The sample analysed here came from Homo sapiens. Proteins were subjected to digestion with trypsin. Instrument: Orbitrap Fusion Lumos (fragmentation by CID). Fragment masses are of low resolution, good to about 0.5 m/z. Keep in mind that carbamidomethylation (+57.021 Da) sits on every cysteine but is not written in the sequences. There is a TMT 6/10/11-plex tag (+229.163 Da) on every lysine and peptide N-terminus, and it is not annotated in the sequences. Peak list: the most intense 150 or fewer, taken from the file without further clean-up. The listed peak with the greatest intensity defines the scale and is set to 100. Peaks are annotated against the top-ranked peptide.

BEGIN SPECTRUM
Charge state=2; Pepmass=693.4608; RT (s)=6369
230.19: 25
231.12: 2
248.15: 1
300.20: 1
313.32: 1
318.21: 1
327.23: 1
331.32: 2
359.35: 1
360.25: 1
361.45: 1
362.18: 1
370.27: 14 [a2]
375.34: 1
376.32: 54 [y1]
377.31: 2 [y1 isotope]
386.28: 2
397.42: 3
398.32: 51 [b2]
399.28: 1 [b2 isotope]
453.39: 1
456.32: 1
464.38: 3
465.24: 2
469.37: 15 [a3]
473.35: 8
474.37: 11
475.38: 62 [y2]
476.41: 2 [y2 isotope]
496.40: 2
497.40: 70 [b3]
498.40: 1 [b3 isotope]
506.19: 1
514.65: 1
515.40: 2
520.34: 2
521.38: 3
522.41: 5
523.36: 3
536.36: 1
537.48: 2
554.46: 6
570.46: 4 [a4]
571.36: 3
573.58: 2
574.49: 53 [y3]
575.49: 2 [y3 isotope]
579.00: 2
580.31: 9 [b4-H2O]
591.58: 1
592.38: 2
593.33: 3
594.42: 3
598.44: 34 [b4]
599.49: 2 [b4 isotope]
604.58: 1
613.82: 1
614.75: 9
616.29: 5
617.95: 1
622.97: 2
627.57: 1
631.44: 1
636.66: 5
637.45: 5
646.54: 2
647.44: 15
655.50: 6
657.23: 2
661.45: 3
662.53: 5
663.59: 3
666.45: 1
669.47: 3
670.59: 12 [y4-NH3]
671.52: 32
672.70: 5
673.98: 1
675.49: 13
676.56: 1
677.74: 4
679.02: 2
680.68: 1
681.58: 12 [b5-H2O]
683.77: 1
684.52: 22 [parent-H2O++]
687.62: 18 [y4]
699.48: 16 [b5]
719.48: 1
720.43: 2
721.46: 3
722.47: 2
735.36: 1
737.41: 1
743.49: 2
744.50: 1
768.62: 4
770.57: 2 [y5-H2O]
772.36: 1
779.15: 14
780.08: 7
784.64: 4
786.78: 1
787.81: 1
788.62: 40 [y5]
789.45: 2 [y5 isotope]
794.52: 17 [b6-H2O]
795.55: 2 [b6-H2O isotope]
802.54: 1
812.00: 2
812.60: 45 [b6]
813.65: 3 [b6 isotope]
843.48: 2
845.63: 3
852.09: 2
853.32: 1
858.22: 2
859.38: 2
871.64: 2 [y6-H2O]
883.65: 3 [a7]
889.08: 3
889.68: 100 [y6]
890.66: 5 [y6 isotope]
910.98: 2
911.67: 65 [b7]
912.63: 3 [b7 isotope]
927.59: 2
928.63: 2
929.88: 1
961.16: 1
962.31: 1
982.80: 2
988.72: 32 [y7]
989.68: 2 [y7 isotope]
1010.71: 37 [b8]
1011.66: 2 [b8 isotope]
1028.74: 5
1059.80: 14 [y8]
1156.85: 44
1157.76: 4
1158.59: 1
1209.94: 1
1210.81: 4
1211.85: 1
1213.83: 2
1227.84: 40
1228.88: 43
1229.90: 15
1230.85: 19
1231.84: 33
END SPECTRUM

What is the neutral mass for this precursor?
Take the m/z, subtract 1.00728, multiply what remains by 2, and you get 1384.907 Da.

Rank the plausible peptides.
1. PAVTTLVVK | 0.99

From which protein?
Host cell factor 1 (HCFC1, P51610), residues 867 to 875.

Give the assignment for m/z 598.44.
The peak at m/z 598.44 comes from b4, that is, the first 4 residues (PAVT), charge 1+.

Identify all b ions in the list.
b2, b3, b4, b5, b6, b7 and b8.

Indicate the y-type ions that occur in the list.
y1, y2, y3, y4, y5, y6, y7 and y8.